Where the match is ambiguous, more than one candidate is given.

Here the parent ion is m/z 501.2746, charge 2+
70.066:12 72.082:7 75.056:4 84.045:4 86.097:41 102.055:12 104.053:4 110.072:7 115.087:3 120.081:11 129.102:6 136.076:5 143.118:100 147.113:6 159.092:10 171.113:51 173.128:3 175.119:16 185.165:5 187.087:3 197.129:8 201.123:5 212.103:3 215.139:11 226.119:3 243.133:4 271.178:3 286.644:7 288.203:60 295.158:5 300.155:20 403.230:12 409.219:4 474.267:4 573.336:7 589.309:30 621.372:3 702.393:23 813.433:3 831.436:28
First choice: GIEIWDIR [confident]
Mods: none | Molecular formula: C46H72N12O13 | Explained intensity: 80% | Backbone bonds with an ion: 6 of 7 | Protein: glycerol kinase (PSYICH_LOCUS2787, A0A9P0CCL2) | Residues: 467-474 | Organism: Psylliodes chrysocephalus | Precursor neutral mass: 1000.535 Da | Order taken from the database: G1-I2
Peaks accounted for:
70.066 12 ?
72.082 7 ?
75.056 4 ?
84.045 4 immonium E-H2O
86.097 41 immonium L/I
102.055 12 immonium E
104.053 4 ?
110.072 7 ?
115.087 3 ?
120.081 11 ?
129.102 6 ?
136.076 5 ?
143.118 100 a_2
147.113 6 ?
159.092 10 immonium W
171.113 51 b_2
173.128 3 ?
175.119 16 y_1
185.165 5 ?
187.087 3 ?
197.129 8 ?
201.123 5 ?
212.103 3 ?
215.139 11 int(IE-CO)
226.119 3 ?
243.133 4 int(IE)
271.178 3 y_2-NH3
286.644 7 y_4-NH3(2+)
288.203 60 y_2
295.158 5 y_4(2+)
300.155 20 b_3
403.230 12 y_3
409.219 4 ?
474.267 4 ?
573.336 7 ?
589.309 30 y_4
621.372 3 ?
702.393 23 y_5
813.433 3 y_6-H2O
831.436 28 y_6

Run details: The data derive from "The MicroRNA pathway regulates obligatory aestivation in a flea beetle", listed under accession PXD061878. The sample was taken from Psylliodes chrysocephalus. Experimental condition: material: whole body, adult females (pool of 4). Digestion protease: trypsin. Spectra from Q Exactive, fragmentation method HCD.